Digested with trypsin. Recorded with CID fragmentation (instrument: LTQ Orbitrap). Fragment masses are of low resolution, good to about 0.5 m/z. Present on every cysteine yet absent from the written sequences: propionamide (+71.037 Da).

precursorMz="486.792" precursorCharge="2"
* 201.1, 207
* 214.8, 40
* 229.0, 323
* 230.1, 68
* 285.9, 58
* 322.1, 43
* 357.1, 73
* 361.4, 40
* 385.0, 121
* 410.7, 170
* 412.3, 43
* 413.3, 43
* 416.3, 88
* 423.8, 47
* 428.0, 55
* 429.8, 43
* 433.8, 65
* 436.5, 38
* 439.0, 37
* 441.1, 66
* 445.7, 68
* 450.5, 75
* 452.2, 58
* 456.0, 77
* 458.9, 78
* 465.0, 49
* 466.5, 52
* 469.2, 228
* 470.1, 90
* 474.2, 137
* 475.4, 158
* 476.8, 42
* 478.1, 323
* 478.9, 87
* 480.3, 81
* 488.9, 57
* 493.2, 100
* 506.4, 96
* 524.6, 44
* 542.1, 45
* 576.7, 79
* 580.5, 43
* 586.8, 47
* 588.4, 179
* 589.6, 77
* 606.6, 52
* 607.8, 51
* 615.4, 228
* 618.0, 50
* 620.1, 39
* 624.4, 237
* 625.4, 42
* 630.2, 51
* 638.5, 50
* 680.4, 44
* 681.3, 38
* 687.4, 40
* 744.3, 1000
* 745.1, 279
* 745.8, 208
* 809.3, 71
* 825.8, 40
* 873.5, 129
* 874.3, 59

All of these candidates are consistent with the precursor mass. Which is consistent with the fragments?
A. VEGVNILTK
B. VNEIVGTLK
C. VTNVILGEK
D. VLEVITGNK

Answer: A
Counting the matched b and y ions gives 9 for A, 4 for B, 2 for C and 2 for D.

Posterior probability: 0.99
Fragment annotation:
201.1 a2
229.0 b2
285.9 b3
385.0 b4
474.2 y4
478.1 precursor-H2O++
588.4 y5
589.6 y5 13C
687.4 y6
744.3 y7
809.3 b8-NH3
873.5 y8
874.3 y8 13C